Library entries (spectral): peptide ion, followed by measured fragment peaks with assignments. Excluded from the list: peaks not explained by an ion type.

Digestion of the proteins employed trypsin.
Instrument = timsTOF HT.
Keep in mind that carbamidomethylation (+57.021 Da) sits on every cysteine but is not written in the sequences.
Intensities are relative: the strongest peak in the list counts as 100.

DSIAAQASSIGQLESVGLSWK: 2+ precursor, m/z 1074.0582
387.193 19 b4
420.223 77 y3
458.227 13 b5
533.315 12 y4
568.273 15 b6-H2O
586.282 51 b6
590.331 100 y5
639.316 28 b7-H2O
657.323 84 b7
744.352 39 b8
776.435 28 y7
781.412 12 y15^2+
813.374 59 b9-H2O
845.448 15 y16^2+
880.968 26 y17^2+
905.478 23 y8
926.465 40 b10-H2O
927.444 15 b10-NH3
944.477 14 b10
1001.501 10 b11
1146.620 18 y10
1203.644 33 y11
How sure: very strong, 99%